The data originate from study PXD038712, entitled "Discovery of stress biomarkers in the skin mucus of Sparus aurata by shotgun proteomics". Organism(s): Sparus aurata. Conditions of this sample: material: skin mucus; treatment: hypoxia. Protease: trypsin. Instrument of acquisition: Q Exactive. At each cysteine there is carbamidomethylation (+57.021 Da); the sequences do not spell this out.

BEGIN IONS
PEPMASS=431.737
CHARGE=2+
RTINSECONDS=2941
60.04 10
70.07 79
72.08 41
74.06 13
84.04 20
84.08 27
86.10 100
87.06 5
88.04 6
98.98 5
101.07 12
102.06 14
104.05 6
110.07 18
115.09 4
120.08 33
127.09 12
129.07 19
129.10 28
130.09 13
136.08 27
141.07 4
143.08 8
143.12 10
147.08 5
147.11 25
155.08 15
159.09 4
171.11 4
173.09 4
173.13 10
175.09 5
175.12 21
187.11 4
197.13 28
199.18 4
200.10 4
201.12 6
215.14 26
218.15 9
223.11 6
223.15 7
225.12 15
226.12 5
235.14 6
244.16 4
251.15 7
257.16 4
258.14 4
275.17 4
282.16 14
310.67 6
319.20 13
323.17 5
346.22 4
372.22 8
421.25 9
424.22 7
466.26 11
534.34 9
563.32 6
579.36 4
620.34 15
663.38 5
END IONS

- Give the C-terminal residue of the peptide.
  It is lysine (K).

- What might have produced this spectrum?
  ELGPFTAK
Estimated confidence: 99%

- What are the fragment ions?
  147.11 [y(1)+], 218.15 [y(2)+], 319.20 [y(3)+], 466.26 [y(4)+], 563.32 [y(5)+], 282.16 [y(5)++], 620.34 [y(6)+], 310.67 [y(6)++], 129.10 [y(1)-H2O+], 130.09 [y(1)-NH3+], 201.12 [y(2)-NH3+], 225.12 [b(2)-H2O+], 102.06 [a(1)+], 215.14 [a(2)+], 127.09 [internal GP-CO], 143.12 [internal LG-CO], 155.08 [internal GP], 171.11 [internal LG], 173.09 [internal TA], 70.07 [P immonium], 74.06 [T immonium], 84.04 [E-H2O immonium], 84.08 [K-NH3 immonium], 86.10 [L/I immonium], 120.08 [F immonium]

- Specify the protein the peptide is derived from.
  Calpain 1, (mu/I) large subunit b (A0A671V3P2), residues 64 to 71 (other genes whose proteins hold it: 10).

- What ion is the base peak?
  m/z 86.10: L/I immonium, the immonium ion of leucine or isoleucine.